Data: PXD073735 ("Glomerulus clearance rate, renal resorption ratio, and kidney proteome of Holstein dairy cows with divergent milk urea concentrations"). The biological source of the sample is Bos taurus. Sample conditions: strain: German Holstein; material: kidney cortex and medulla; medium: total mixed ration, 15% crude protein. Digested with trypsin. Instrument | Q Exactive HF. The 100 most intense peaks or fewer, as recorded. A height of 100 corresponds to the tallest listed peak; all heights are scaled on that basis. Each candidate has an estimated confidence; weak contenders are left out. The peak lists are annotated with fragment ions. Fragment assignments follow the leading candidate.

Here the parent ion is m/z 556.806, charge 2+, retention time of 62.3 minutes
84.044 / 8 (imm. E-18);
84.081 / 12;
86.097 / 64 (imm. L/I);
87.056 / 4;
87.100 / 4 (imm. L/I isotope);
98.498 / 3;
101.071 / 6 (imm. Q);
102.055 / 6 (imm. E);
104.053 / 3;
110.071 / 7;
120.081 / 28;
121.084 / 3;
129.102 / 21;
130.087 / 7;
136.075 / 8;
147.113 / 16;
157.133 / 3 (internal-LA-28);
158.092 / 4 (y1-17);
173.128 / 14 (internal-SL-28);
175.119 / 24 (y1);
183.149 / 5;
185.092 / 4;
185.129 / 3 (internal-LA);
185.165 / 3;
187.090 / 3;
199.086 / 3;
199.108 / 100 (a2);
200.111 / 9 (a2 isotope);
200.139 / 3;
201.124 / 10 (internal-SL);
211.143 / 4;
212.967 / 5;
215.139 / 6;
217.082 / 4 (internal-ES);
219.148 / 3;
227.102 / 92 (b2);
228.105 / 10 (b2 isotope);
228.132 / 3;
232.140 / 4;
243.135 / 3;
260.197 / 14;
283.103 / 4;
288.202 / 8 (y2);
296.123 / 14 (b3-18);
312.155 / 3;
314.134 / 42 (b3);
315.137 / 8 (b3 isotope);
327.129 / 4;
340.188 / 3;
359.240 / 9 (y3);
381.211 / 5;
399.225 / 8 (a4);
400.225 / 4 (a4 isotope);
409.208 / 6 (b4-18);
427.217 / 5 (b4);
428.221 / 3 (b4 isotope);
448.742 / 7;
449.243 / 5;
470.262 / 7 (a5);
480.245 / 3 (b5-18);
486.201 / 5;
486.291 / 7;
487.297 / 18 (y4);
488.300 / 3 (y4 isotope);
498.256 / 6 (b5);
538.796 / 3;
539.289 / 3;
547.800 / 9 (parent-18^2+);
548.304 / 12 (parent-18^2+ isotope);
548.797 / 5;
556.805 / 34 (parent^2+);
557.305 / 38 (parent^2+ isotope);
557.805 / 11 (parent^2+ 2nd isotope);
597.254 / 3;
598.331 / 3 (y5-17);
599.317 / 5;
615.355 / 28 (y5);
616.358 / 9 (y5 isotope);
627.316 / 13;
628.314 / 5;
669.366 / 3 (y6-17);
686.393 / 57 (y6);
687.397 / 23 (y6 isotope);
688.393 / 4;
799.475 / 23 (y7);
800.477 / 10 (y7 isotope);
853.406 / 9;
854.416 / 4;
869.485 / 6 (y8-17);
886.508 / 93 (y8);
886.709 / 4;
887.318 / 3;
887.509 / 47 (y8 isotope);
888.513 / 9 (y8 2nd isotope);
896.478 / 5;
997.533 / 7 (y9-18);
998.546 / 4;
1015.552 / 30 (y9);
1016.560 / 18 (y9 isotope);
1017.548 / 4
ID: PESLAQQALR
Est. probability: 99%
Calculated monoisotopic mass: 1111.5986 Da
Matched intensity: 77%
Bonds covered: 9 of 9
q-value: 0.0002
Protein: N(G),N(G)-dimethylarginine dimethylaminohydrolase 1 (DDAH1, P56965)
Protein positions: 22-31
Measured neutral mass: 1111.597 Da
Peptide ends: one end was not made by the enzyme
Residues whose order the peaks leave open: none